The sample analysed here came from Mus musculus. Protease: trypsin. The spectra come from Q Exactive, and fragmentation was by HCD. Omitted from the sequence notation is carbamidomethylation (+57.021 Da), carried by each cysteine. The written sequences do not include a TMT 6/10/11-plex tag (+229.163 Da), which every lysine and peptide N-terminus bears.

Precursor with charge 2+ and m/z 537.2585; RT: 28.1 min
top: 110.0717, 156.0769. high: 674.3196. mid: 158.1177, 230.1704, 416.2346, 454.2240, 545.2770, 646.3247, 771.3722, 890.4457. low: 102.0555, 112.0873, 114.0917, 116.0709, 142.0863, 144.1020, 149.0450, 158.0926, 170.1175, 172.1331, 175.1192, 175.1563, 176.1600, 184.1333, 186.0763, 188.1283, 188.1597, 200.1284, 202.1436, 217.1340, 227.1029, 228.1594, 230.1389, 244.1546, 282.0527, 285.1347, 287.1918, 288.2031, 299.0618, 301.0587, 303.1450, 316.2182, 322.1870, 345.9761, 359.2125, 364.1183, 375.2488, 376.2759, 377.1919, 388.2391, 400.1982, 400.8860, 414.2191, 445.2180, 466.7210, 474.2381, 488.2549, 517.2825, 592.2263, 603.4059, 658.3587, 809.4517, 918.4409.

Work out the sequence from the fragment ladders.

With a charge of 2+, the precursor at m/z 537.2585 amounts to 1072.502 Da as a neutral molecule.

The y-ion series, read from the C-terminus, with a start of 19.018 (water plus a proton):
y1 156.0769: +137.0591 = H
y2 303.1450: +147.0681 = F
y3 400.1982: +97.0532 = P
Gap between the last y ion and the whole peptide (MH+): 673.31 = unidentified residues

b series from the N-terminal end, starting value H+ (1.007):
b1 287.1918: +286.1845 = G with the terminal +229.16
b2 416.2346: +129.0428 = E
b3 545.2770: +129.0424 = E
b4 674.3196: +129.0426 = E
b5 771.3722: +97.0526 = P
b6 918.4409: +147.0687 = F
From the last b ion up to MH+ less water: 137.06 = H

The sequence assigned to this spectrum is GEEEPFH, and its computed mass is 1072.503 Da.

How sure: near certain, 98%
Peaks accounted for:
y_1 156.0769
imm(H) 110.0717
b_4 674.3196
whole tag 230.1704
b_3 545.2770
a_4 646.3247
b_2 416.2346
a_6 890.4457
b_5 771.3722
a_3 517.2825
y_2 303.1450
a_2 388.2391
imm(E) 102.0555
b_1 287.1918
b_6 918.4409
y_3 400.1982
y_2-H2O 285.1347
internal-EP 227.1029